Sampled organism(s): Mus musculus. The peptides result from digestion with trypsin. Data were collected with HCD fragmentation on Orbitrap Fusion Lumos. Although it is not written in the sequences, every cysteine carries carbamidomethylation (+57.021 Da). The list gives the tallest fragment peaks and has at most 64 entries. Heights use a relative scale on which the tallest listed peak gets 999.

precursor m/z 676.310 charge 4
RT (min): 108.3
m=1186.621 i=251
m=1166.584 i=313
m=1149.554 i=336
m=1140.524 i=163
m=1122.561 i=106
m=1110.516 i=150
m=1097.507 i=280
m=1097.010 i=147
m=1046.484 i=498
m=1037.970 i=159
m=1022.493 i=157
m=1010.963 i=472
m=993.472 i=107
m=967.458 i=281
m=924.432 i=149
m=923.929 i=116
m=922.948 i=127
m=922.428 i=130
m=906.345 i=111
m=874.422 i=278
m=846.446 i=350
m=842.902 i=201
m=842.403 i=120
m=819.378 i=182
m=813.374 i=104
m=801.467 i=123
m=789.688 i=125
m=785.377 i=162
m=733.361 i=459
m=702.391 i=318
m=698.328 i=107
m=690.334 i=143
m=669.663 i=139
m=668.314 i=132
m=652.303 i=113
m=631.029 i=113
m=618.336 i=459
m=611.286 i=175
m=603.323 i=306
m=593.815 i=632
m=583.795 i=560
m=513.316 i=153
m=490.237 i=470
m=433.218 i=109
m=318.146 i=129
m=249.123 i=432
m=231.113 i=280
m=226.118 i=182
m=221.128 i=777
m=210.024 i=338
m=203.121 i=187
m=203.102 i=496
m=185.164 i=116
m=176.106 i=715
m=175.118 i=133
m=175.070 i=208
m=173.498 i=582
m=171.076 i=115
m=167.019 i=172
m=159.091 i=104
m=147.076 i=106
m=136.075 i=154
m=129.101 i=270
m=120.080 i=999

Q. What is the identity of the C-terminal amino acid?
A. R = arginine.

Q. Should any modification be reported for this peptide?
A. Yes (deamidation on N19).

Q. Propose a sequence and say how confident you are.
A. FTSSSTASSYNHMDPDKLN(+0.98)GLWSR (confidence 99%)

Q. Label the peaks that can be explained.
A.
120.080 imm(F)
136.075 imm(Y)
147.076 internal-SS-CO
159.091 imm(W)
175.070 internal-SS
175.118 y1
221.128 a2
231.113 b2-H2O
249.123 b2
318.146 b3-H2O
593.815 y10 2+
618.336 y5
733.361 y6
785.377 y13 2+
789.688 y21 3+
842.403 y14 2+
842.902 y14 2+ iso1
846.446 y7
923.929 y15 2+
924.432 y15 2+ iso1
967.458 y16 2+
1010.963 y17 2+
1037.970 y18-NH3 2+
1046.484 y18 2+
1097.010 y19 2+
1097.507 y19 2+ iso1
1140.524 y20 2+
1186.621 y10